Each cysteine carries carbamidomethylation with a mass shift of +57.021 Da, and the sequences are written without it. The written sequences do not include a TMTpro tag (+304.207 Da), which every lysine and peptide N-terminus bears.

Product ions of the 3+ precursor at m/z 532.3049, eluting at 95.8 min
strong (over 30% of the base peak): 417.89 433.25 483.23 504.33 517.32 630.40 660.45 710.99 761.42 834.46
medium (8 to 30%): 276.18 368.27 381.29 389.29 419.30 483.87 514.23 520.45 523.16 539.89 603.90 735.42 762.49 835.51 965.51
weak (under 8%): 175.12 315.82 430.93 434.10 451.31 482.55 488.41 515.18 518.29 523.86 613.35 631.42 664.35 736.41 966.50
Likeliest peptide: LMDAVMLQLTR, 99%
Molecular formula: C63[13C]7H124N16[15N]2O19S2
Monoisotopic mass: 1593.8907 Da
Precursor mass error: +1.4 ppm
Explained intensity: 68%
Bond coverage: 9 of 10
Protein match: Protein rogdi homolog (ROGDI, Q9GZN7)
Protein positions: 145-155
Explained peaks: y1 175.12, y2 276.18, y3 389.29, y4 517.32, y5 630.40, y5²⁺ 315.82, y6 761.42, y6²⁺ 381.29, y7²⁺ 430.93, y9²⁺ 523.86, b3 664.35, b4 735.42, b4²⁺ 368.27, b5 834.46, b5²⁺ 417.89, b6 965.51, b6²⁺ 483.23, b7²⁺ 539.89, b8²⁺ 603.90, b9²⁺ 660.45, b10²⁺ 710.99, y5-NH3 613.35, y4 iso1 518.29, y5 iso1 631.42, b4 iso1 736.41, y6 iso1 762.49, b5 iso1 835.51, b6 iso1 966.50

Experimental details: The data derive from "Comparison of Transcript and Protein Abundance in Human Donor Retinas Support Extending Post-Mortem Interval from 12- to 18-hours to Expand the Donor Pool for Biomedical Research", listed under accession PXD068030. organism=Homo sapiens. Sample conditions: material: retina (macular punch inferior to fovea); mixed in multiplex: post-mortem interval 12 h and 18 h, 7 donors; fraction: high pH fraction 34% acetonitrile. Digestion of the proteins employed trypsin. Instrument: Orbitrap Eclipse, CID. Expect fragment mass errors of up to 0.5 m/z.